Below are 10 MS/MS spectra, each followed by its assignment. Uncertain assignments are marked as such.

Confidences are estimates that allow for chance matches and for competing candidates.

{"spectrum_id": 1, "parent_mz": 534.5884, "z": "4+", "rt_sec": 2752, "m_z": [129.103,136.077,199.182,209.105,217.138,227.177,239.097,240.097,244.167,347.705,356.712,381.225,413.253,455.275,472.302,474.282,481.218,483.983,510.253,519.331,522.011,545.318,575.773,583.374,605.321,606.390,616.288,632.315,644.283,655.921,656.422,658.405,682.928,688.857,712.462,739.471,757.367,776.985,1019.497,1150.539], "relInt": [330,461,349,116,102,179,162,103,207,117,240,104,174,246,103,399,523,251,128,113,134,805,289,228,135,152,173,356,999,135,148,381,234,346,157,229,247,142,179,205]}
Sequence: RLNAKEIVLKAQILAGGRGK
ID confidence: secure, 99%
Annotated peaks: 129.103 (y1-H2O), 347.705 (b6-H2O 2+), 356.712 (b6 2+), 413.253 (b7 2+), 455.275 (b4), 474.282 (y5), 519.331 (b9 2+), 545.318 (y6), 583.374 (b5), 606.390 (y12 2+), 655.921 (y13 2+), 656.422 (y13 2+ isotope), 658.405 (y7), 682.928 (b12 2+), 712.462 (y14 2+), 739.471 (b13 2+), 776.985 (y15 2+)

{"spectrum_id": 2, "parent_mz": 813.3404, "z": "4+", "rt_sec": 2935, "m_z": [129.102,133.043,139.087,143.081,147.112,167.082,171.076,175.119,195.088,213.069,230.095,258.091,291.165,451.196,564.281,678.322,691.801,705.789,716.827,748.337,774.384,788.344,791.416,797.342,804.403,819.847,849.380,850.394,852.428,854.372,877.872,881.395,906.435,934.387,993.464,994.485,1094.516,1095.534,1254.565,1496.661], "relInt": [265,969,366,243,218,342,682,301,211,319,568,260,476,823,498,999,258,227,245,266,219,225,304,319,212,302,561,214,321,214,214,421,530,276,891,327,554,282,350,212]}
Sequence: C[+57.0215]PPGFTQHHTSC[+57.0215]IDNNEC[+57.0215]TSDINLC[+57.0215]GSK picked at isotope +1
ID confidence: outside chance, 35%
Close rivals: C[+57.0215]PPGFTQHHTSC[+57.0215]IDN[+0.9840]NEC[+57.0215]TSDINLC[+57.0215]GSK (outside chance, 30%); C[+57.0215]PPGFTQHHTSC[+57.0215]IDNN[+0.9840]EC[+57.0215]TSDINLC[+57.0215]GSK (outside chance, 25%)
Annotated peaks, taking the likeliest candidate: 129.102 (y1-H2O), 133.043 (a1), 147.112 (y1), 230.095 (a2), 258.091 (b2), 291.165 (y3), 451.196 (y4), 564.281 (y5), 678.322 (y6), 705.789 (b12 2+), 774.384 (y7-NH3), 788.344 (b7), 791.416 (y7), 797.342 (y14-H2O 2+), 819.847 (b14 2+), 906.435 (y8), 993.464 (y9), 1094.516 (y10), 1254.565 (y11), 1496.661 (y26 2+)

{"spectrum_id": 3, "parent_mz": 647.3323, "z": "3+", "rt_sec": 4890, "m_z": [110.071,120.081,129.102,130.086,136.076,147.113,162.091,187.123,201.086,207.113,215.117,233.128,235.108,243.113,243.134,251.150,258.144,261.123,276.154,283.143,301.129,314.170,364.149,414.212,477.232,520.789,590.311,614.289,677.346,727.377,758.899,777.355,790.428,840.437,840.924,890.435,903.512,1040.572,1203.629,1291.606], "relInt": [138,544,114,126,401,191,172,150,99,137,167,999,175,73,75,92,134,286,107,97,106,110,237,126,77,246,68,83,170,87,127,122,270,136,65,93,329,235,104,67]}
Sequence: [+42.0106]-AFYAELYHIISSNLEK
ID confidence: secure, 99%
Annotated peaks: 110.071 (immonium H), 120.081 (immonium F), 129.102 (y1-H2O), 130.086 (y1-NH3), 136.076 (immonium Y), 147.113 (y1), 201.086 (int(AE)), 207.113 (int(YA-CO)), 233.128 (a2), 235.108 (int(YA)), 243.113 (b2-H2O), 243.134 (int(EL)), 251.150 (int(HI)), 258.144 (y2-H2O), 261.123 (b2), 276.154 (y2), 301.129 (int(YH)), 314.170 (int(AEL)), 364.149 (int(YAE)), 414.212 (int(LYH)), 477.232 (int(YAEL)), 520.789 (y9 2+), 590.311 (y5), 677.346 (y6), 758.899 (y13 2+), 790.428 (y7), 840.437 (y14 2+), 903.512 (y8), 1040.572 (y9), 1203.629 (y10)

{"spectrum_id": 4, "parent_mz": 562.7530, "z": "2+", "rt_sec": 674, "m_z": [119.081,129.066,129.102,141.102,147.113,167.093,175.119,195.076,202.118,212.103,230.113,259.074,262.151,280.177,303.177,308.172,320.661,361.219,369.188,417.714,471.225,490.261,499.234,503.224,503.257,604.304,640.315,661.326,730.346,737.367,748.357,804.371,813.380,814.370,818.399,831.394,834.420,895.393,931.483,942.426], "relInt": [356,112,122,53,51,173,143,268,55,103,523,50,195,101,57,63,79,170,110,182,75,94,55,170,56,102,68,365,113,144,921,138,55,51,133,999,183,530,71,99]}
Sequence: TQM[+15.9949]SGNEVSR
ID confidence: secure, 99%
Annotated peaks: 175.119 (y1), 202.118 (a2), 212.103 (b2-H2O), 230.113 (b2), 262.151 (y2), 361.219 (y3), 490.261 (y4), 503.224 (y9-H2O 2+), 604.304 (y5), 661.326 (y6), 730.346 (y7-H2O), 748.357 (y7), 831.394 (y8-CH4SO), 895.393 (y8)

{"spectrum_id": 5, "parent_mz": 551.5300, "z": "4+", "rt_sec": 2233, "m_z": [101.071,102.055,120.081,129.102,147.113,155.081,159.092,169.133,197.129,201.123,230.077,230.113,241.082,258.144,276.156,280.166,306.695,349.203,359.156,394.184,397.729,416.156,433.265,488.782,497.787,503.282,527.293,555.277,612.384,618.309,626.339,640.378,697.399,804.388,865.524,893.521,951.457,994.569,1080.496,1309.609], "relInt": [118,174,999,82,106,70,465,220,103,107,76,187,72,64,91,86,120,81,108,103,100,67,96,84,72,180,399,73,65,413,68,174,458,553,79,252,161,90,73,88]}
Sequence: LREQLGPVTQEFWDNLEK picked at isotope +1
ID confidence: favoured, 75%
Close rivals: LREQLGPVTQ[+0.9840]EFWDNLEK (outside chance, 15%)
Annotated peaks, taking the likeliest candidate: 101.071 (immonium Q), 102.055 (immonium E), 120.081 (immonium F), 129.102 (y1-H2O), 147.113 (y1), 155.081 (int(GP)), 159.092 (immonium W), 169.133 (int(PV-CO)), 197.129 (int(PV)), 201.123 (int(VT)), 230.077 (int(DN)), 230.113 (int(TQ)), 258.144 (y2-H2O), 276.156 (y2), 349.203 (b6 2+), 359.156 (int(TQE)), 394.184 (y6-NH3 2+), 397.729 (b7 2+), 416.156 (int(WDN)), 488.782 (b9-H2O 2+), 497.787 (b9 2+), 503.282 (y4), 527.293 (b4), 555.277 (int(PVTQE)), 612.384 (a5), 618.309 (y5), 626.339 (b11 2+), 640.378 (b5), 697.399 (b6), 804.388 (y6), 865.524 (a8), 893.521 (b8), 951.457 (y7), 994.569 (b9), 1080.496 (y8), 1309.609 (y10)

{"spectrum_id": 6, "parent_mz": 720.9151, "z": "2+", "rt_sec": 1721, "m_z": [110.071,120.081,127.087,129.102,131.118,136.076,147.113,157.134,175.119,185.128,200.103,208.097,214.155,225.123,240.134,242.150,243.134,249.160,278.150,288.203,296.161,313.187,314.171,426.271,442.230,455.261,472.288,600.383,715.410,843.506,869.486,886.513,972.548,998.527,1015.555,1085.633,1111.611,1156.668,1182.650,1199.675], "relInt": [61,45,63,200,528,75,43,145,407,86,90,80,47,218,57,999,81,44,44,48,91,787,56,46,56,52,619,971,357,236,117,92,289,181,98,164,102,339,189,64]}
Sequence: LQALEK[+43.0058]DKPSLR
ID confidence: secure, 98%
Annotated peaks: 157.134 (int(AL-CO)), 175.119 (y1), 185.128 (int(AL)), 200.103 (int(QA)), 214.155 (a2), 225.123 (b2-NH3), 242.150 (b2), 243.134 (int(LE)), 288.203 (y2), 296.161 (b3-NH3), 313.187 (b3), 314.171 (int(ALE)), 426.271 (b4), 442.230 (int(QALE)), 455.261 (y4-NH3), 472.288 (y4), 600.383 (y5), 715.410 (y6), 869.486 (y7-NH3), 886.513 (y7), 998.527 (y8-NH3), 1015.555 (y8), 1111.611 (y9-NH3), 1182.650 (y10-NH3), 1199.675 (y10)

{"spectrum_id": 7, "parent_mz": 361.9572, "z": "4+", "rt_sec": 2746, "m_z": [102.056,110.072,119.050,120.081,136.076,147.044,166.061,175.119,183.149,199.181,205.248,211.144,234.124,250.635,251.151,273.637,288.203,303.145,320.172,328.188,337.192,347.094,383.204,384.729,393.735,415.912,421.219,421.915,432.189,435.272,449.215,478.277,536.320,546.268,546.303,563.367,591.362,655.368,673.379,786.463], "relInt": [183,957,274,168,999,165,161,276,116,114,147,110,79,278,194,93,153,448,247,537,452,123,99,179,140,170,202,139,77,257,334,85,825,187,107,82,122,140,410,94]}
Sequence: YREPLIHTFLR
ID confidence: secure, 99%
Annotated peaks: 102.056 (immonium E), 110.072 (immonium H), 120.081 (immonium F), 136.076 (immonium Y), 175.119 (y1), 183.149 (int(PL-CO)), 211.144 (int(PL)), 251.151 (int(IH)), 273.637 (b4 2+), 288.203 (y2), 303.145 (b2-NH3), 320.172 (b2), 328.188 (y5-H2O 2+), 337.192 (y5 2+), 383.204 (int(REP)), 384.729 (y6-H2O 2+), 393.735 (y6 2+), 421.219 (a3), 432.189 (b3-NH3), 435.272 (y3), 449.215 (b3), 536.320 (y4), 546.268 (b4), 655.368 (y5-H2O), 673.379 (y5), 786.463 (y6)

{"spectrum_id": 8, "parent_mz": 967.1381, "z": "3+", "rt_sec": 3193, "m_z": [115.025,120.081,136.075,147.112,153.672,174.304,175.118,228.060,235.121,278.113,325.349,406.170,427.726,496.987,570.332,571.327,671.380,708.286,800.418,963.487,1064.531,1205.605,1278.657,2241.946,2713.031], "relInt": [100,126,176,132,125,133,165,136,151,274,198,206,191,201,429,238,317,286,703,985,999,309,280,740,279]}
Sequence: YNQPFEDTPVVQMATLTYETPQGLR picked at isotope +1
ID confidence: probable, 90%
Annotated peaks: 120.081 (immonium F), 136.075 (immonium Y), 175.118 (y1), 278.113 (b2), 406.170 (b3), 570.332 (y5), 671.380 (y6), 800.418 (y7), 963.487 (y8), 1064.531 (y9), 1278.657 (y11)

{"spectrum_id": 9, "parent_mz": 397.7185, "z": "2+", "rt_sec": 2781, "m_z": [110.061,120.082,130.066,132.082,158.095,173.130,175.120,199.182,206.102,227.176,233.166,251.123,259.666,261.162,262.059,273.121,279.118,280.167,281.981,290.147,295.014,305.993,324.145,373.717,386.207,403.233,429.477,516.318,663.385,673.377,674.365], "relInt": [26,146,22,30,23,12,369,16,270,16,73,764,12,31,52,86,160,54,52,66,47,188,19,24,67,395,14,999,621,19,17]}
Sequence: MFILDR
ID confidence: secure, 99%
Annotated peaks: 120.082 (immonium F), 158.095 (y1-NH3), 175.120 (y1), 199.182 (int(IL-CO)), 227.176 (int(IL)), 233.166 (int(FI-CO)), 251.123 (a2), 261.162 (int(FI)), 273.121 (y2-NH3), 279.118 (b2), 290.147 (y2), 386.207 (y3-NH3), 403.233 (y3), 516.318 (y4), 663.385 (y5)

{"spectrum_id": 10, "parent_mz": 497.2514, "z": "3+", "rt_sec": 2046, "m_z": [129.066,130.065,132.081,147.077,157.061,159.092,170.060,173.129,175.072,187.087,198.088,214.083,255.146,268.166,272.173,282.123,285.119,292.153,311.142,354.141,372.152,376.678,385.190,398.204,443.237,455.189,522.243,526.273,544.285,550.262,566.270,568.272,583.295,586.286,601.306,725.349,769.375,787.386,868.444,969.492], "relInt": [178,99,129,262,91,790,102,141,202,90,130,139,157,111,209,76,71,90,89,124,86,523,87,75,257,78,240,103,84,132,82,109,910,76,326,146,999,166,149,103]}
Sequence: SSGSALTVWGTGNPR
ID confidence: probable, 90%
Annotated peaks: 147.077 (a2), 157.061 (b2-H2O), 159.092 (immonium W), 175.072 (b2), 214.083 (b3-H2O), 255.146 (y2-NH3), 272.173 (y2), 292.153 (y6-H2O 2+), 372.152 (b5-H2O), 385.190 (y7-H2O 2+), 443.237 (y4), 526.273 (y5-H2O), 544.285 (y5), 583.295 (y6-H2O), 586.286 (b7-H2O), 601.306 (y6), 769.375 (y7-H2O), 787.386 (y7), 868.444 (y8-H2O), 969.492 (y9-H2O)

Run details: The sample was sourced from Homo sapiens. The peptides result from digestion with trypsin. Fragmentation = HCD.